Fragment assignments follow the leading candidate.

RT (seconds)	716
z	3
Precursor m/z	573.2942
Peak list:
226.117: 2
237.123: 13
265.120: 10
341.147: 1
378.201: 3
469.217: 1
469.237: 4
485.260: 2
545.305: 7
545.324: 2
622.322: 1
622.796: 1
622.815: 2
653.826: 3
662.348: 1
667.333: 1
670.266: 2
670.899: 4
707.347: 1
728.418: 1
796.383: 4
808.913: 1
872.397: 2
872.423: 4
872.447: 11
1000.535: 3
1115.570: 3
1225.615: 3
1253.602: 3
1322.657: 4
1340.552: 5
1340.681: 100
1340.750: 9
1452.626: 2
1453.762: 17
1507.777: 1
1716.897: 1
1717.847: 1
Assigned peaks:
* 226.117 = int. PQ
* 237.123 = a2
* 265.120 = b2
* 341.147 = int. PQD
* 378.201 = b3
* 469.237 = int. PQDK
* 485.260 = y13^3
* 545.305 = y5
* 622.322 = y11^2
* 808.913 = y14^2
* 872.447 = y8
* 1000.535 = y9
* 1115.570 = y10
* 1225.615 = y11-H2O
* 1253.602 = b11-NH3
* 1322.657 = y12-H2O
* 1340.681 = y12
* 1453.762 = y13
Best candidate: TYIPQDKPTEPTATR
Probability: 99%
Mods: none
Elemental formula: C75H120N20O26
Precursor mass error: -4.4 ppm
Cleavages seen: 8 of 14
Precursor neutral mass: 1716.861 Da
Residues whose order the peaks leave open: P8-E10, P11-R15

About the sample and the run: Digestion enzyme: trypsin. Instrument = autoflex; fragmentation = CID.